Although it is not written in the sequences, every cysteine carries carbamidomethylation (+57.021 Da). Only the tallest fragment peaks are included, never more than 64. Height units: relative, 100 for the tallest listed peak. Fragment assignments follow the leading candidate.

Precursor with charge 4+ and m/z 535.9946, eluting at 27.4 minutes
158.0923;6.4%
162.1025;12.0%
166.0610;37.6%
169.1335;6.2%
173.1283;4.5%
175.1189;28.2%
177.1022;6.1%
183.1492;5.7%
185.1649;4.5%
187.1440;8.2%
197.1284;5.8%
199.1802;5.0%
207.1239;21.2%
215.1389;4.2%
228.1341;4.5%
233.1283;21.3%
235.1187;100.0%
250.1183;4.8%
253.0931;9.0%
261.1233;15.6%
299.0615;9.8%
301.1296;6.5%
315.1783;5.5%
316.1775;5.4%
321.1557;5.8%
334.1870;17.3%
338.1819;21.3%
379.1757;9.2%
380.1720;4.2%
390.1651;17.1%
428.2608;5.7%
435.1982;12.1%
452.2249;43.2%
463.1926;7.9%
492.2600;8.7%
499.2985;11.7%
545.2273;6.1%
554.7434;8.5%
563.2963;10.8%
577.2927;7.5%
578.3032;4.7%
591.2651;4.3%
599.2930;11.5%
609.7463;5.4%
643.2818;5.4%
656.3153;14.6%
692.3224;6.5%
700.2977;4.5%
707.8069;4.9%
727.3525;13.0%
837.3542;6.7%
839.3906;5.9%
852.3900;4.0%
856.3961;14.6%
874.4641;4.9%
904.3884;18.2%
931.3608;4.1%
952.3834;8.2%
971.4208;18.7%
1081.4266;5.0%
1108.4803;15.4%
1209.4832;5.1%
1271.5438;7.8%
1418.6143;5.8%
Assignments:
  175.1189 y1
  338.1819 y2
  452.2249 y3
  599.2930 y4
  656.3153 y5
  727.3525 y6
  856.3961 y7
  971.4208 y8
  1108.4803 y9
  554.7434 y9 2+
  1271.5438 y10
  1418.6143 y11
  904.3884 y14 2+
  197.1284 b2
  334.1870 b3
  643.2818 b10 2+
  707.8069 b11 2+
  158.0923 y1-NH3
  321.1557 y2-NH3
  435.1982 y3-NH3
  316.1775 b3-H2O
  169.1335 a2
  207.1239 int(PH-CO)
  233.1283 int(PY-CO)
  235.1187 int(PH)
  253.0931 int(HD)
  261.1233 int(PY)
  301.1296 int(YH)
  390.1651 int(PYE)
  700.2977 int(PYEFY)
  837.3542 int(PYEFYH)
Matches:
1. VPHPYEFYHDEAGFNYR | very strong
Calculated mass: 2139.9439 Da
Mass error: +2.5 ppm
Protein: DegT/DnrJ/EryC1/StrS aminotransferase (VSAL_I0171, B6EPC8)
Taxon: Aliivibrio salmonicida
Measured neutral mass: 2139.949 Da
Residues whose order the peaks leave open: V1-P2, P4-E6
Likely co-fragmented peptide: ASDVDAENELALGM[Oxidation]R [z=3] - y3 379.1757, y4 492.2600, y5 563.2963, b9 931.3608

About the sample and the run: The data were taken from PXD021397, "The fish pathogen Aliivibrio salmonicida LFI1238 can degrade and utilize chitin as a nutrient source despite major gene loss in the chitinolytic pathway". The specimen is from Aliivibrio salmonicida LFI1238. Recorded for this sample: strain: LFI1238; medium: minimal medium with 1% beta-chitin as sole carbon source; time: mid-exponential phase. Proteins were subjected to digestion with trypsin. Fragmentation: HCD; instrument: Q Exactive.